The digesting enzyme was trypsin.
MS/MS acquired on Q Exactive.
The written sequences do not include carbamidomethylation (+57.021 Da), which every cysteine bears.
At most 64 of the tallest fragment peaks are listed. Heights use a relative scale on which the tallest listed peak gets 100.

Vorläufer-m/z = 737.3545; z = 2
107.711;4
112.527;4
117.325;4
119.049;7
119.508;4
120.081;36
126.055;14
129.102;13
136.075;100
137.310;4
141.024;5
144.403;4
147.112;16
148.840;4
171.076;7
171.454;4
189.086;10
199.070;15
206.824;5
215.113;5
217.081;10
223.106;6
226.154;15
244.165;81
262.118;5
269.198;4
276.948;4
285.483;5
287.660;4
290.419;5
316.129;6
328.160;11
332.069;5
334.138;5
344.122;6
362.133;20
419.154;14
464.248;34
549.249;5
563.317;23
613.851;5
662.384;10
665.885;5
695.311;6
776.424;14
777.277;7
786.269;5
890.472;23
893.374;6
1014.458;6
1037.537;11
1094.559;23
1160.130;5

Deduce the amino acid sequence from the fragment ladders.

Neutral precursor mass: 1472.694 Da, from m/z 737.3545 at charge 2+.

Here is the y series, read from the C-terminus and starting from water plus a proton (19.018):
y1 147.112: +128.094 = K
y2 244.165: +97.053 = P
y4 464.248: +220.083 = possibly G + Y (order not shown)
y5 563.317: +99.069 = V
y6 662.384: +99.067 = V
y7 776.424: +114.040 = N
y8 890.472: +114.048 = N
y9 1037.537: +147.065 = F
y10 1094.559: +57.022 = G
Spacing between the final y ion and MH+: 379.14 = a stretch that the mass alone does not identify

Result: <379.14>GFNNVV<220.083>PK, incomplete where a mass is shown.

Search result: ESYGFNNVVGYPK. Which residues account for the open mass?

379.14 Da is ESY, whose residues add up to 379.138.
220.083 Da is GY, whose residues add up to 220.085.
The peptide's calculated mass is 1472.694 Da.

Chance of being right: 0.99
Peak identities: imm F = 120.08 | y1-H2O = 129.10 | imm Y = 136.08 | y1 = 147.11 | a2 = 189.09 | b2-H2O = 199.07 | b2 = 217.08 | y2-H2O = 226.15 | y2 = 244.17 | internal FN = 262.12 | internal NNV = 328.16 | b3-H2O = 362.13 | b4-H2O = 419.15 | y4 = 464.25 | y5 = 563.32 | y6 = 662.38 | y7 = 776.42 | y8 = 890.47 | b8-H2O = 893.37 | y9 = 1037.54 | y10 = 1094.56